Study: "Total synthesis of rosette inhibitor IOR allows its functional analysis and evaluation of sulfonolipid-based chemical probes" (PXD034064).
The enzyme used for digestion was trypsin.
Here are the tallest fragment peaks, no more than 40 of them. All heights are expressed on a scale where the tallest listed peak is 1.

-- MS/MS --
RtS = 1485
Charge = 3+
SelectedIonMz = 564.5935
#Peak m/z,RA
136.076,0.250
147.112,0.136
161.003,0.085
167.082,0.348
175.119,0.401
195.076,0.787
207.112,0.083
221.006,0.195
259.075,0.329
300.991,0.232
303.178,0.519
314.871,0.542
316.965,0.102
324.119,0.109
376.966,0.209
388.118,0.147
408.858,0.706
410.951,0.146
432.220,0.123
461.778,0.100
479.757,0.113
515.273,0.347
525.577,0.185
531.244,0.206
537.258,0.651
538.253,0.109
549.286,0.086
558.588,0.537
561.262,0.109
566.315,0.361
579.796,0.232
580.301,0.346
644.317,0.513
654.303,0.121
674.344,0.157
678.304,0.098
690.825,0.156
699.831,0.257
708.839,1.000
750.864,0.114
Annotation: y1 +R (175.119); y2 +Q (303.178); y3 +E (432.220); y4 +E (561.262); y5 +L (674.344); y7(2+) +QR (479.757); y8(2+) +A (515.273); y9(2+) +E (579.796); y10(2+) +E (644.317); y11(2+) +E (708.839); y11-18(2+) (699.831); b2-17 (259.075); b3-17 (388.118); precursor-18(3+) (558.588)
Match: QM(ox)EEEAQRLEEQR
Estimated confidence: secure, 99%
Mods: oxidation on M2 | Monoisotopic mass: 1690.7581 Da | Precursor mass error: +0.4 ppm | Backbone bonds with an ion: 10 of 12 | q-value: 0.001 | Protein: Myosin VIIa (PTSG_00762, F2TXE3) | Taxon: Salpingoeca rosetta | Observed mass: 1690.759 Da | Order not shown by the fragments: Q1-M2, Q7-R8